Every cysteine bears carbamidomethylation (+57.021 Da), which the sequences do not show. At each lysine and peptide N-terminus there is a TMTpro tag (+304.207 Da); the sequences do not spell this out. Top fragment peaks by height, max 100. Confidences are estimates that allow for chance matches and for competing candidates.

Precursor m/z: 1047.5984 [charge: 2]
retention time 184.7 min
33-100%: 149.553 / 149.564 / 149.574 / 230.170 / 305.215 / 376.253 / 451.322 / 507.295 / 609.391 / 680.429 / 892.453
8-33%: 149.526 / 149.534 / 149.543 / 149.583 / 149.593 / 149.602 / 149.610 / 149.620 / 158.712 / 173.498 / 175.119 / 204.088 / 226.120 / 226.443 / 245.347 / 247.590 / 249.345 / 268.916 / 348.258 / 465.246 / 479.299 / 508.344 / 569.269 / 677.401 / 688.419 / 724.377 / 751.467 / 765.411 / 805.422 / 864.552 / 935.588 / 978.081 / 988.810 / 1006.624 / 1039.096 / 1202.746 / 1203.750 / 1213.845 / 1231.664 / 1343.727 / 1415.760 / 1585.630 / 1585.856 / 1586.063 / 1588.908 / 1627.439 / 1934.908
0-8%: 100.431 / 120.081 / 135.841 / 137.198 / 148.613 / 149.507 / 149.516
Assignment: AMPSNSPVAALAATGK (prob. 99%)
Chemical formula: C79[13C]14H158N20[15N]4O27S | Monoisotopic mass: 2093.1800 Da | Matched intensity: 48% | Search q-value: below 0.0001 | Protein: Vesicle-associated membrane protein-associated protein B (Vapb, Q9QY76) | Neutral mass: 2093.182 Da
Annotated peaks: 305.215 = cleaved tag; 348.258 = a1; 376.253 = b1; 451.322 = y1; 479.299 = a2; 507.295 = b2; 508.344 = y2; 609.391 = y3; 680.429 = y4; 751.467 = y5; 805.422 = b5; 864.552 = y6; 892.453 = b6; 935.588 = y7; 1006.624 = y8; 1039.096 = precursor-NH3(2+); 1202.746 = y10; 1203.750 = y10 iso1; 1343.727 = b11

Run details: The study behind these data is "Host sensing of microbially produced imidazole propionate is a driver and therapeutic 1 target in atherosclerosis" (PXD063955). Taxonomy: Mus musculus. Proteolytic enzyme: trypsin. Spectra were recorded on Orbitrap Fusion using HCD fragmentation.